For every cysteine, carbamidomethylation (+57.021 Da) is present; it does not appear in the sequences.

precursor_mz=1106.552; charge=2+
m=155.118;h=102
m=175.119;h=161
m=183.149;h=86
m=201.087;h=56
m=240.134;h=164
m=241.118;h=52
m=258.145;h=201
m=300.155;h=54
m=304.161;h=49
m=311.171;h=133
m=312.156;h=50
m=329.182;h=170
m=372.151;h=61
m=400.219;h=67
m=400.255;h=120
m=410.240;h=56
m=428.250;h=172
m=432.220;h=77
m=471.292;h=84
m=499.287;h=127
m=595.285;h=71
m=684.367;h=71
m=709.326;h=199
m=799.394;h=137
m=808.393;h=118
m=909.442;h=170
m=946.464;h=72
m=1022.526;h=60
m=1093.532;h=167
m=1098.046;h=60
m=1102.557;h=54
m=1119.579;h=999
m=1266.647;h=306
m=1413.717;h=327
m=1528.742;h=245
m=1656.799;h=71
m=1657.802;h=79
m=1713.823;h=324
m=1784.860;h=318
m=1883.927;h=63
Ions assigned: y1 at 175.12, internal EA at 201.09, b2-H2O at 240.13, b2-NH3 at 241.12, b2 at 258.15, internal EAV at 300.16, y2 at 304.16, b3-H2O at 311.17, b3-NH3 at 312.16, b3 at 329.18, internal AGQD at 372.15, a4 at 400.26, b4-H2O at 410.24, b4 at 428.25, y3 at 432.22, a5 at 471.29, b5 at 499.29, y4 at 595.29, b7 at 684.37, y5 at 709.33, b8 at 799.39, y6 at 808.39, y7 at 909.44, b9 at 946.46, y8 at 1022.53, b10 at 1093.53, p-NH3++ at 1098.05, y9-NH3 at 1102.56, y9 at 1119.58, y10 at 1266.65, y11 at 1413.72, y12 at 1528.74, y13 at 1656.80, y13 isotope at 1657.80, y14 at 1713.82, y15 at 1784.86, y16 at 1883.93
Top candidate: KEAVAGQDFFPLTVNYQER
ID confidence: confident, 98%
PTMs: none
Share of listed intensity explained: 96%
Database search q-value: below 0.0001
Source protein: Polyribonucleotide nucleotidyltransferase (pnp, B6ENE6)
Position in protein: 49-67
Organism: Aliivibrio salmonicida
Measured neutral mass: 2211.089 Da
Stretches of unproven order: K1-E2

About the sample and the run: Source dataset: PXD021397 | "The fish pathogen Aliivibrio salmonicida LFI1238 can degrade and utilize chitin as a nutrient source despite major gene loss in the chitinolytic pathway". The sample was obtained from Aliivibrio salmonicida LFI1238. The sample: strain: LFI1238; medium: minimal medium with 1% beta-chitin as sole carbon source; time: mid-exponential phase. Enzyme used for proteolysis: trypsin. Mass spectrometer: Q Exactive. Fragmentation method: HCD.